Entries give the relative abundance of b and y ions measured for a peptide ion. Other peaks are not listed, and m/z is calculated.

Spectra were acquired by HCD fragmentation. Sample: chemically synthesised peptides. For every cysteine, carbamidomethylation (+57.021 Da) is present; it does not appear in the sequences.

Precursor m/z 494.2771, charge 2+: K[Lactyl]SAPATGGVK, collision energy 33
- mz 147.113, rel_int 8, label y1+
- mz 288.155, rel_int 25, label b2+
- mz 303.203, rel_int 5, label y3+
- mz 315.184, rel_int 9, label y7++
- mz 359.193, rel_int 28, label b3+
- mz 360.224, rel_int 12, label y4+
- mz 461.272, rel_int 15, label y5+
- mz 532.309, rel_int 8, label y6+
- mz 629.362, rel_int 100, label y7+
- mz 700.399, rel_int 68, label y8+
- mz 787.431, rel_int 63, label y9+

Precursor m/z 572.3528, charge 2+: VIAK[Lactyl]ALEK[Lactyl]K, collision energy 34
- mz 147.113, rel_int 33, label y1+
- mz 213.160, rel_int 38, label b2+
- mz 284.197, rel_int 6, label b3+
- mz 347.229, rel_int 40, label y2+
- mz 430.758, rel_int 7, label y6++
- mz 466.277, rel_int 5, label y7++
- mz 476.271, rel_int 16, label y3+
- mz 484.313, rel_int 3, label b4+
- mz 522.819, rel_int 2, label y8++
- mz 555.350, rel_int 2, label b5+
- mz 589.356, rel_int 22, label y4+
- mz 660.393, rel_int 65, label y5+
- mz 860.509, rel_int 26, label y6+
- mz 931.546, rel_int 100, label y7+
- mz 1044.630, rel_int 8, label y8+

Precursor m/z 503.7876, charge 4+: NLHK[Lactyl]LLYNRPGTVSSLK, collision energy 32
- mz 147.113, rel_int 31, label y1+
- mz 217.634, rel_int 1, label y4++
- mz 228.134, rel_int 5, label b2+
- mz 260.197, rel_int 7, label y2+
- mz 283.158, rel_int 4, label b4++
- mz 317.692, rel_int 4, label y6++
- mz 339.700, rel_int 5, label b5++
- mz 347.229, rel_int 4, label y3+
- mz 365.193, rel_int 8, label b3+
- mz 396.242, rel_int 2, label b6++
- mz 407.891, rel_int 1, label y11+++
- mz 408.900, rel_int 1, label b9+++
- mz 434.261, rel_int 15, label y4+
- mz 441.251, rel_int 1, label b10+++
- mz 472.780, rel_int 2, label y9++
- mz 477.774, rel_int 1, label b7++
- mz 529.801, rel_int 43, label y10++
- mz 533.329, rel_int 2, label y5+
- mz 565.309, rel_int 30, label b4+
- mz 595.672, rel_int 11, label y15+++
- mz 611.333, rel_int 100, label y11++
- mz 612.846, rel_int 7, label b9++
- mz 633.367, rel_int 2, label y16+++
- mz 634.377, rel_int 4, label y6+
- mz 661.372, rel_int 5, label b10++
- mz 667.875, rel_int 39, label y12++
- mz 678.393, rel_int 27, label b5+
- mz 689.883, rel_int 1, label b11++
- mz 691.398, rel_int 1, label y7+
- mz 724.417, rel_int 7, label y13++
- mz 740.407, rel_int 2, label b12++
- mz 788.451, rel_int 9, label y8+
- mz 789.941, rel_int 1, label b13++
- mz 791.477, rel_int 4, label b6+
- mz 824.475, rel_int 7, label y14++
- mz 833.457, rel_int 1, label b14++
- mz 1058.595, rel_int 1, label y10+
- mz 1221.659, rel_int 1, label y11+
- mz 1224.685, rel_int 1, label b9+

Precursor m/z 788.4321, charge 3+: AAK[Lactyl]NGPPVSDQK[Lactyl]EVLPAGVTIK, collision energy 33
- mz 143.081, rel_int 5, label b2+
- mz 147.113, rel_int 52, label y1+
- mz 260.197, rel_int 8, label y2+
- mz 306.161, rel_int 7, label b6++
- mz 343.198, rel_int 15, label b3+
- mz 343.216, rel_int 15, label y7++
- mz 361.245, rel_int 10, label y3+
- mz 404.222, rel_int 48, label b8++
- mz 514.262, rel_int 9, label b5+
- mz 517.334, rel_int 13, label y5+
- mz 685.424, rel_int 100, label y7+
- mz 798.508, rel_int 35, label y8+
- mz 828.464, rel_int 8, label y15++
- mz 897.577, rel_int 27, label y9+
- mz 1026.619, rel_int 29, label y10+
- mz 1137.553, rel_int 15, label b11+

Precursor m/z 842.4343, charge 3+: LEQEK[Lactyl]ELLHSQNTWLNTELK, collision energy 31
- mz 147.113, rel_int 70, label y1+
- mz 243.134, rel_int 100, label b2+
- mz 260.197, rel_int 31, label y2+
- mz 371.193, rel_int 39, label b3+
- mz 389.239, rel_int 4, label y3+
- mz 415.201, rel_int 1, label b6++
- mz 490.287, rel_int 13, label y4+
- mz 528.285, rel_int 4, label b8++
- mz 604.330, rel_int 24, label y5+
- mz 623.825, rel_int 2, label y10++
- mz 667.341, rel_int 22, label y11++
- mz 700.351, rel_int 2, label b5+
- mz 717.414, rel_int 44, label y6+
- mz 735.870, rel_int 6, label y12++
- mz 761.381, rel_int 6, label b12++
- mz 792.412, rel_int 17, label y13++
- mz 829.394, rel_int 23, label b6+
- mz 848.954, rel_int 21, label y14++
- mz 903.493, rel_int 20, label y7+
- mz 913.476, rel_int 17, label y15++
- mz 942.478, rel_int 7, label b7+
- mz 1004.541, rel_int 4, label y8+
- mz 1013.534, rel_int 47, label y16++
- mz 1078.055, rel_int 41, label y17++
- mz 1118.584, rel_int 15, label y9+
- mz 1133.553, rel_int 12, label b18++
- mz 1142.084, rel_int 28, label y18++
- mz 1192.621, rel_int 13, label b9+
- mz 1206.606, rel_int 13, label y19++
- mz 1246.643, rel_int 10, label y10+
- mz 1333.675, rel_int 23, label y11+
- mz 1470.734, rel_int 1, label y12+
- mz 1825.944, rel_int 5, label y15+

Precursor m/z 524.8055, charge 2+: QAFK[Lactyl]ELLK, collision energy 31
- mz 147.113, rel_int 100, label y1+
- mz 200.103, rel_int 8, label b2+
- mz 251.665, rel_int 1, label y4++
- mz 260.197, rel_int 45, label y2+
- mz 347.171, rel_int 9, label b3+
- mz 351.723, rel_int 7, label y5++
- mz 373.281, rel_int 19, label y3+
- mz 425.258, rel_int 25, label y6++
- mz 502.324, rel_int 36, label y4+
- mz 676.330, rel_int 1, label b5+
- mz 702.440, rel_int 33, label y5+
- mz 849.508, rel_int 34, label y6+
- mz 902.498, rel_int 2, label b7+
- mz 920.545, rel_int 11, label y7+